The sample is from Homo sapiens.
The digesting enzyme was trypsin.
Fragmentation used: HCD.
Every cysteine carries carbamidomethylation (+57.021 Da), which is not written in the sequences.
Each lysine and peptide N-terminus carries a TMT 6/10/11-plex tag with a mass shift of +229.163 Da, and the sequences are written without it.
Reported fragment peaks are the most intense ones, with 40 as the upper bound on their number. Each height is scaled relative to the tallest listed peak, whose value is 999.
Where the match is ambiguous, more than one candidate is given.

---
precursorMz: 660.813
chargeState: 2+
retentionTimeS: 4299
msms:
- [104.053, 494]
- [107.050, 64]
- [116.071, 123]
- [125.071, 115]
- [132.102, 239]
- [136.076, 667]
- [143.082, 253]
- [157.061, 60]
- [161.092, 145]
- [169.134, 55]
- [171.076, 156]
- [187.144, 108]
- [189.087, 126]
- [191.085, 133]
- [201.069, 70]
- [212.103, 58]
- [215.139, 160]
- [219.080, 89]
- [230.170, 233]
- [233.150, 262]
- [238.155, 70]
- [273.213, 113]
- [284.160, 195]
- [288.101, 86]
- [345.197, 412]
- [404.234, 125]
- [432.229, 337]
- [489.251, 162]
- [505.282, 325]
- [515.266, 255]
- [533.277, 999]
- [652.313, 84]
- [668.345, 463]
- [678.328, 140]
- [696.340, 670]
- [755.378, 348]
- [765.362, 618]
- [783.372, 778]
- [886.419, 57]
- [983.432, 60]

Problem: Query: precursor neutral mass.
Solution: 1319.611 Da, found by subtracting 1.00728 from the m/z and multiplying the difference by 2.

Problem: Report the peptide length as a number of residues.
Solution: Its length is 10 residues.

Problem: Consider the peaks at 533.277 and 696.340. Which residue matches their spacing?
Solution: Observed 163.063, residue mass 163.063, matched to tyrosine (Y).

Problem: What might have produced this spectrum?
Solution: DSTYSMSSTL (confident, 99%)

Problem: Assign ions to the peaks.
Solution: {"104.053": "Imm-M", "132.102": "y1", "136.076": "Imm-Y", "161.092": "internal ST-CO", "171.076": "internal ST-H2O", "189.087": "internal ST", "191.085": "internal SM-CO", "201.069": "internal SM-H2O", "215.139": "y2-H2O", "219.080": "internal SM", "230.170": "cleaved tag", "233.150": "y2", "345.197": "b1", "404.234": "a2", "432.229": "b2", "505.282": "a3", "515.266": "b3-H2O", "533.277": "b3", "668.345": "a4", "678.328": "b4-H2O", "696.340": "b4", "755.378": "a5", "765.362": "b5-H2O", "783.372": "b5", "983.432": "b7-H2O"}

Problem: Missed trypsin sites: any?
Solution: None present.

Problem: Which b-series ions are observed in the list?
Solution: b1, b2, b3, b4 and b5.

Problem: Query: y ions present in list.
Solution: y1 and y2.